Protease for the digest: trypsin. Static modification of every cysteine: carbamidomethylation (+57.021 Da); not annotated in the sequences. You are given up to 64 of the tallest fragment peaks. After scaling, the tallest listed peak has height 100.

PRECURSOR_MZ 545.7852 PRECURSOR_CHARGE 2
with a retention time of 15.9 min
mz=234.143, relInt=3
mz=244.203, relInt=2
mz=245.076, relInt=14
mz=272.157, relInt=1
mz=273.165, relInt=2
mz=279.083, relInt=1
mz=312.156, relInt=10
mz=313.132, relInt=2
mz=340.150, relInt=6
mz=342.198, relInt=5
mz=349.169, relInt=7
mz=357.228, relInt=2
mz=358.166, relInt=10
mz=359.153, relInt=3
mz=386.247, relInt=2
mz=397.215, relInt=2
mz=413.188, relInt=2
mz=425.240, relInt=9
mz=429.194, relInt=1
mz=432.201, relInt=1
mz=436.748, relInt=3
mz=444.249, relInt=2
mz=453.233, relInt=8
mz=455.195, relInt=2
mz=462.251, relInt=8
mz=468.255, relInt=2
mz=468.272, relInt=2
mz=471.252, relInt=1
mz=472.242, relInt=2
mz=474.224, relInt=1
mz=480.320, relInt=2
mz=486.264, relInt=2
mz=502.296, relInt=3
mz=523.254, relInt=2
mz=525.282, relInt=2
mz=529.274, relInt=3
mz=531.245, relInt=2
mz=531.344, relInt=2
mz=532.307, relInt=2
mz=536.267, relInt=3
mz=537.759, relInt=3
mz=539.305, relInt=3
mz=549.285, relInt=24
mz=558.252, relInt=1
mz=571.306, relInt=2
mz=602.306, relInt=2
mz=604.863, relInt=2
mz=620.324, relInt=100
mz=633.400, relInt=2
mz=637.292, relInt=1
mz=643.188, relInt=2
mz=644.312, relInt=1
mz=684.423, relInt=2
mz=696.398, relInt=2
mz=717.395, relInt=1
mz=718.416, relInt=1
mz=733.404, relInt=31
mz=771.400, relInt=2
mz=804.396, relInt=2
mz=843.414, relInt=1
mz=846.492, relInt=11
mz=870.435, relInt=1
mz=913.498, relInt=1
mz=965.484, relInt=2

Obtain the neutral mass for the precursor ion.
It comes to 1089.556 Da, via (m/z − 1.00728) × 2.

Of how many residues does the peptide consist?
Its length is 10 residues.

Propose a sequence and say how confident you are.
EDLIASIDSK, near certain, 99%

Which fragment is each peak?
m/z 234.14: y(2)
m/z 349.17: y(3)
m/z 462.25: y(4)
m/z 549.29: y(5)
m/z 620.32: y(6)
m/z 733.40: y(7)
m/z 846.49: y(8)
m/z 245.08: b(2)
m/z 358.17: b(3)
m/z 471.25: b(4)
m/z 444.25: y(4)-H2O
m/z 602.31: y(6)-H2O
m/z 340.15: b(3)-H2O
m/z 453.23: b(4)-H2O
m/z 272.16: IAS internal
m/z 342.20: DLI internal

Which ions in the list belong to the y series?
y2, y3, y4, y5, y6, y7 and y8.

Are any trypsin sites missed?
None present.

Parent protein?
Saccharopine dehydrogenase [NADP(+), L-glutamate-forming] (LYS9, P38999), residues 293 to 302.

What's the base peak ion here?
m/z 620.324 is identified as y(6), representing the last 6 residues (ASIDSK), charge 1+.